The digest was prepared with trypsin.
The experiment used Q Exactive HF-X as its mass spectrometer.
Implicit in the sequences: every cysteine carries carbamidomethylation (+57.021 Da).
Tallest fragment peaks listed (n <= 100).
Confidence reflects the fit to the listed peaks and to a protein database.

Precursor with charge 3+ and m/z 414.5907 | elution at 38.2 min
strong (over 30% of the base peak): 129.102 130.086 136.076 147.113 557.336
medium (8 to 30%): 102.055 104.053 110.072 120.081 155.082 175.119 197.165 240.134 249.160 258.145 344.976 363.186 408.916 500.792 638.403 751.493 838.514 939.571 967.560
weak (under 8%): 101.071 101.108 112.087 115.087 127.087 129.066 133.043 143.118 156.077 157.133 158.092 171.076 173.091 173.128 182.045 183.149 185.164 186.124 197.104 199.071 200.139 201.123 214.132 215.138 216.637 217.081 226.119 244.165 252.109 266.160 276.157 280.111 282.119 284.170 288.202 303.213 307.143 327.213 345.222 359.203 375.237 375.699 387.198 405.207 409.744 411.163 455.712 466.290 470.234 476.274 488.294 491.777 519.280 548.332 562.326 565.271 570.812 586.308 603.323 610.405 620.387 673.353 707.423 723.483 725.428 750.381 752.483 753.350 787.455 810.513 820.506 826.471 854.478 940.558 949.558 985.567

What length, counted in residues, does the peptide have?
A total of 11 residues.

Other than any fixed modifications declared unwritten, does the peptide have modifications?
None to report.

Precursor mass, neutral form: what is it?
Neutral mass: 1240.750 Da; formula: (m/z − 1.00728) × 3.

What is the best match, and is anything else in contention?
1. KLGRPLTLSEK (confidence 99%)

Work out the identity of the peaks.
a1+ (101.108), Imm-E (102.055), Imm-R-NH3 (112.087), y1-H2O+ (129.102), y1-NH3+ (130.086), y1+ (147.113), y3-H2O++ (173.091), y2-H2O+ (258.145), y2+ (276.157), internal-LGR (327.213), y3+ (363.186), b7-NH3++ (375.237), prec-NH3+++ (408.916), y4+ (476.274), y9++ (500.792), b10++ (548.332), y10++ (557.336), y7+ (787.455)

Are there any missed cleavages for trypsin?
1, namely after K1.

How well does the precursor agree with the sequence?
Calculation gives m/z 414.5907, hence an error of 0.0 ppm.

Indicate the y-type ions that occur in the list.
y1, y2, y3, y4, y7, y9 and y10.